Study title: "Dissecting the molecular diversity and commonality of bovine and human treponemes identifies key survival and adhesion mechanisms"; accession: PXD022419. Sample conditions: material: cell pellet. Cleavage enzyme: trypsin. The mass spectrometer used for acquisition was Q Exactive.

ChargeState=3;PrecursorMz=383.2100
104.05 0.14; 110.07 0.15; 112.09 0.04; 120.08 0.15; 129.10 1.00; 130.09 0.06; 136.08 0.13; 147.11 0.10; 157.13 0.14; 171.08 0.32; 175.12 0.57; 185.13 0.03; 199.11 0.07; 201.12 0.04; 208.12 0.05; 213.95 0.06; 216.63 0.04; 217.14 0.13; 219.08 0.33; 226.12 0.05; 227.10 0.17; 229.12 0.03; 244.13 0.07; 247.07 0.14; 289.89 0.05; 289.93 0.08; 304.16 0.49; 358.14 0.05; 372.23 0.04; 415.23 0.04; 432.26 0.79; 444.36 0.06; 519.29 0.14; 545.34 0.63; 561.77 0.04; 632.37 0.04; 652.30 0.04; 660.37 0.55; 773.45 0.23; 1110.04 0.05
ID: KDMIDLKER
Match probability: 99%
Mods: none
Molecular formula: C48H86N14O16S
Error: +1.3 ppm
Bonds covered: 7 of 8
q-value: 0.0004
Precursor neutral mass: 1146.608 Da
Residues whose order the peaks leave open: K1-D2
Assignments:
* 432.26 = y3
* 545.34 = y4
* 175.12 = y1
* 660.37 = y5
* 304.16 = y2
* 219.08 = int(DM-CO)
* 773.45 = y6
* 227.10 = b2-NH3
* 247.07 = int(DM)
* 104.05 = imm. M
* 244.13 = b2
* 208.12 = y3-NH3²⁺
* 226.12 = b2-H2O
* 358.14 = b3-NH3
* 201.12 = int(ID-CO)
* 112.09 = imm. R-NH3
* 415.23 = y3-NH3
* 216.63 = y3²⁺
* 229.12 = int(ID)